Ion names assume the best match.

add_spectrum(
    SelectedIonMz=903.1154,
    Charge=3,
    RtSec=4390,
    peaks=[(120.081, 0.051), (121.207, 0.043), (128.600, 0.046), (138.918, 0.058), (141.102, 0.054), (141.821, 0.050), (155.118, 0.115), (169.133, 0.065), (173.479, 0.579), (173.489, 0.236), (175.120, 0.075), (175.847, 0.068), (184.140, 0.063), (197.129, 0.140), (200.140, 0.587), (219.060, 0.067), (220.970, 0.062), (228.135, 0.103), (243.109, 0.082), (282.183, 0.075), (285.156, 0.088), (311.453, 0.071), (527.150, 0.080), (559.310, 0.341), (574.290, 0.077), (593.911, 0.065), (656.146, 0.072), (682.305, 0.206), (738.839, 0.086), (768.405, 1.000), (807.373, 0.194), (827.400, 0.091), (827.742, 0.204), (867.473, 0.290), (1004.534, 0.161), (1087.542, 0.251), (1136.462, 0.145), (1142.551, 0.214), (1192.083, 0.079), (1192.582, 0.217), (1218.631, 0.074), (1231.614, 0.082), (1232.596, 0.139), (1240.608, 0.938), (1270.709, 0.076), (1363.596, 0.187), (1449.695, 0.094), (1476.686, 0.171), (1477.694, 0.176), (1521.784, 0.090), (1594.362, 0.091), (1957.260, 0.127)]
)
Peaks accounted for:
120.081 → immonium F
169.133 → internal PV-CO
175.120 → y1
197.129 → internal PV
200.140 → a2
228.135 → b2
559.310 → y9 2+
682.305 → b11 2+
768.405 → y6
867.473 → y7
1004.534 → y8
1142.551 → y18 2+
1192.083 → y19 2+
1192.582 → y19 2+ isotope
1231.614 → y20-H2O 2+
1240.608 → y20 2+
1363.596 → b11
Best hit: NIPVYEC[+57.0215]ERSDVQIHVPTFTFR (prob. 90%)
Modifications: carbamidomethylation on C7
Molecular formula: C121H183N33O36S
Calculated monoisotopic mass: 2706.3224 Da
Precursor mass error: +0.7 ppm
Explained intensity: 54%
Bonds covered: 9 of 21
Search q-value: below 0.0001
Species: Homo sapiens
Measured neutral mass: 2706.324 Da

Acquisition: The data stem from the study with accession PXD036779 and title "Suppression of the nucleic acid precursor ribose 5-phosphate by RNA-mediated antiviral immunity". Derived from Homo sapiens. The study asks how the antiviral kinase PKR changes host glucose metabolism, and proposes that it phosphorylates and inhibits ribose 5-phosphate isomerase A (RPIA). In this proteomics part, split-Venus-tagged RPIA was co-expressed in PKR-suppressed HEK293 cells with either wild-type PKR or kinase-dead PKR (K296R). Complexes were captured by GFP-Trap to map phosphorylated residues. GFP-Trap capture from RIPA lysates; TCEP/CAA reduction-alkylation, trypsin digestion; nanoLC on Acclaim PepMap C18 (50 cm), 98 min gradient; Orbitrap Fusion Tribrid, DDA; Byonic search for phosphosites. Experimental condition: strain: HEK293 (PKR suppressed); material: cells; time: 48 h after transfection; extract: GFP-Trap pull-down, tryptic digest. The peptides come from proteins digested with trypsin. Acquisition instrument: Orbitrap Fusion.